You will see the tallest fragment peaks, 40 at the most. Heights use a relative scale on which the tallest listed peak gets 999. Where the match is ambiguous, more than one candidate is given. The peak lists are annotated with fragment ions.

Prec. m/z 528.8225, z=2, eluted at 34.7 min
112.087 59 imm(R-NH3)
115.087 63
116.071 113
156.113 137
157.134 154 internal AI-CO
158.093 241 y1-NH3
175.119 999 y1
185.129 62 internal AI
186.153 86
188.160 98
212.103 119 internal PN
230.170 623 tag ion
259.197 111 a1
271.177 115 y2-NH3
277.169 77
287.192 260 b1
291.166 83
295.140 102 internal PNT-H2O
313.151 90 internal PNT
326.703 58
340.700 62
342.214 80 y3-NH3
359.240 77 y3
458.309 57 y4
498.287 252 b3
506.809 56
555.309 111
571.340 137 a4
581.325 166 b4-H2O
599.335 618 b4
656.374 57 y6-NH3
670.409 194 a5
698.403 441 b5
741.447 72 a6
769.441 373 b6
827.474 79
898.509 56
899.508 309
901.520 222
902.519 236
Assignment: [+229.1629]-GPNTVAIR
Est. probability: 0.99
Modified residues: a TMT 6/10/11-plex tag on the N-terminus
Theoretical neutral mass: 1055.6290 Da
Precursor error: +1.3 ppm
Explained intensity: 75%
Cleavages seen: 6 of 7

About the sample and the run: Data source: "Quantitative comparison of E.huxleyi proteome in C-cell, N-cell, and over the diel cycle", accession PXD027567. The biological source of the sample is Emiliania huxleyi. Proteins were digested with trypsin. Recorded with HCD fragmentation (instrument: Q Exactive HF).